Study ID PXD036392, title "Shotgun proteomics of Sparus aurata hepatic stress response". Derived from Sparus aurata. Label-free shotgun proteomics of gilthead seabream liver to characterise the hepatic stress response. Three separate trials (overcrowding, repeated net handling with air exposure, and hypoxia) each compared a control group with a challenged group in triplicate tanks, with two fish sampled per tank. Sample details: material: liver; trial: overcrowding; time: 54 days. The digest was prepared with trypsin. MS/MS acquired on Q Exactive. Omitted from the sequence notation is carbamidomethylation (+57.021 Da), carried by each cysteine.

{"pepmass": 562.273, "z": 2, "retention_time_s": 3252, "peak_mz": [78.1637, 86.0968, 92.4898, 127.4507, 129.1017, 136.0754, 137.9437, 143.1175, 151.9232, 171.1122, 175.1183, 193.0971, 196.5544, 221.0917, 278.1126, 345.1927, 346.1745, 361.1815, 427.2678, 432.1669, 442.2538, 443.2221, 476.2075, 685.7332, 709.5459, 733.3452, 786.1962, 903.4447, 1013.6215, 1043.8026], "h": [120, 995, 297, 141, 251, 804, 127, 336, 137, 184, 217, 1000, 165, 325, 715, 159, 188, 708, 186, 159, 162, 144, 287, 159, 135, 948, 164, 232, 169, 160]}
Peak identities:
* 86.0968 = immonium L/I
* 136.0754 = immonium Y
* 143.1175 = GL-CO internal
* 171.1122 = GL internal
* 175.1183 = y1
* 193.0971 = a2
* 221.0917 = b2
* 278.1126 = b3
* 361.1815 = y3
* 443.2221 = y9-H2O^2
* 476.2075 = y4
* 733.3452 = y7
* 903.4447 = y9
Candidate peptides:
  GYGLGISN(deam)GER (0.99)
Modifications: deamidation on N8
Chemical formula: C47H74N14O18
Bond coverage: 6 of 10
Measured neutral mass: 1122.531 Da
Order not shown by the fragments: G1-Y2, G5-S7, G9-E10